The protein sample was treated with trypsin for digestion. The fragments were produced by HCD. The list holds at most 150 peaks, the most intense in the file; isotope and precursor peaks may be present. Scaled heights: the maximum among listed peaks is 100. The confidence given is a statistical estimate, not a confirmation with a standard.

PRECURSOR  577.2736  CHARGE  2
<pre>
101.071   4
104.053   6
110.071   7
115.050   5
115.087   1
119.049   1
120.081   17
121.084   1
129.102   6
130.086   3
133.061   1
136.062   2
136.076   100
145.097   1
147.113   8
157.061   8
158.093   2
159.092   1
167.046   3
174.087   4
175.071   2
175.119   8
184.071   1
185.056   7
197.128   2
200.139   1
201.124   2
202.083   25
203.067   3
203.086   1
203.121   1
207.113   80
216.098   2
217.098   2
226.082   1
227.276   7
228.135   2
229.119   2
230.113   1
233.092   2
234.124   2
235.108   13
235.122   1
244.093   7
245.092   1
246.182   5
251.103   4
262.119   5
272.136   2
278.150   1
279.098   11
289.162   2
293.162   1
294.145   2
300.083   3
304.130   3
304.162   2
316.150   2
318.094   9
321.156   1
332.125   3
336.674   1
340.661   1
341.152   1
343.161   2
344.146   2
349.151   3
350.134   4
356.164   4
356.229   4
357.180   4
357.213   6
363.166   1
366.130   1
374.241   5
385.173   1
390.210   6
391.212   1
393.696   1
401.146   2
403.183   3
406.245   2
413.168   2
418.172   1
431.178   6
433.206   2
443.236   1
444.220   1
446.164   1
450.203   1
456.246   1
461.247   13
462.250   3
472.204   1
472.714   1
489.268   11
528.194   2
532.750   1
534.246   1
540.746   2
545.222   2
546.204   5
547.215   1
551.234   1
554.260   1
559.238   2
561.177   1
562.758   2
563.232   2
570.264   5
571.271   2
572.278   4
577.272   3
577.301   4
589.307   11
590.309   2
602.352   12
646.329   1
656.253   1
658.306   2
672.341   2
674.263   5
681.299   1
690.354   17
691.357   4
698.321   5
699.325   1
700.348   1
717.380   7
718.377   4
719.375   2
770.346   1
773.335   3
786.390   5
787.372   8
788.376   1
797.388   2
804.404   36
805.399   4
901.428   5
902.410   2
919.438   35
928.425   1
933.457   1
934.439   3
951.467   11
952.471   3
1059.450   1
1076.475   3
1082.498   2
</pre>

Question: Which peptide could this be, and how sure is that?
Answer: AYDSDIDQVK, 99%

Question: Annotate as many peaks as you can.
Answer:
147.113	y_1
246.182	y_2
374.241	y_3
489.268	y_4
602.352	y_5
717.380	y_6
804.404	y_7
919.438	y_8
1082.498	y_9
235.108	b_2
350.134	b_3
129.102	y_1-H2O
130.086	y_1-NH3
356.229	y_3-H2O
357.213	y_3-NH3
700.348	y_6-NH3
901.428	y_8-H2O
902.410	y_8-NH3
532.750	y_9-H2O²⁺
217.098	b_2-H2O
332.125	b_3-H2O
207.113	a_2
577.272	prec²⁺
175.071	int DS-CO
185.056	int DS-H2O
200.139	int QV-CO
201.124	int DI-CO
203.067	int DS
216.098	int DQ-CO
228.135	int QV
229.119	int DI
244.093	int DQ
251.103	int YD-CO
279.098	int YD
300.083	int DSD-H2O
316.150	int SDI
318.094	int DSD
343.161	int DQV
344.146	int DID
357.180	int IDQ
366.130	int YDS
431.178	int DSDI
456.246	int IDQV
472.204	int DIDQ
101.071	immonium Q
136.076	immonium Y

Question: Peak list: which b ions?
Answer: b2 and b3.